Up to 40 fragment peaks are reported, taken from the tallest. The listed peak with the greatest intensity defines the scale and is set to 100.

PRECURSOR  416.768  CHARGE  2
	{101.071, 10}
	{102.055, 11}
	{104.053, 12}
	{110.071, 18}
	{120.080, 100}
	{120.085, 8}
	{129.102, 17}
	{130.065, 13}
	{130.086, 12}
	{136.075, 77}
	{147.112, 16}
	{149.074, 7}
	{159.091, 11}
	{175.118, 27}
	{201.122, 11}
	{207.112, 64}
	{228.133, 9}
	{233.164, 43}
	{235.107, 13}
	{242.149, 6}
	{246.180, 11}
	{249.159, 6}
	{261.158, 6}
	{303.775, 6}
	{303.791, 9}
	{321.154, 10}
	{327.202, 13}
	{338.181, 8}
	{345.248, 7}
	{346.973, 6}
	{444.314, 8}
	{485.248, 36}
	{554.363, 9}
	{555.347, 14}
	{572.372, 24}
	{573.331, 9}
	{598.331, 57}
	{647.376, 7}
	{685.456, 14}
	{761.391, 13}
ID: FLQVVVK
Posterior probability: 99%
Modifications: none; Formula: C41H69N9O9; Theoretical neutral mass: 831.5218 Da; Share of listed intensity explained: 39%; Bond coverage: 6 of 6; Protein match: ZP domain-containing protein-like (LOC116301743, A0A6P8IJU4); Precursor neutral mass: 831.521 Da; Order taken from the database: none
Matched peaks: 101.071 Imm-Q | 120.080 Imm-F | 129.102 y1-H2O | 130.086 y1-NH3 | 147.112 y1 | 233.164 a2 | 246.180 y2 | 261.158 b2 | 327.202 internal QVV | 345.248 y3 | 444.314 y4 | 555.347 y5-NH3 | 572.372 y5 | 685.456 y6

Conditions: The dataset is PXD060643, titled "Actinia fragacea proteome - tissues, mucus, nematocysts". The analysed material came from Actinia fragacea. Recorded for this sample: extract: SDT buffer protein extract, trypsin digest. Peptides were generated by digestion with trypsin. Instrument = Q Exactive HF; fragmentation = HCD.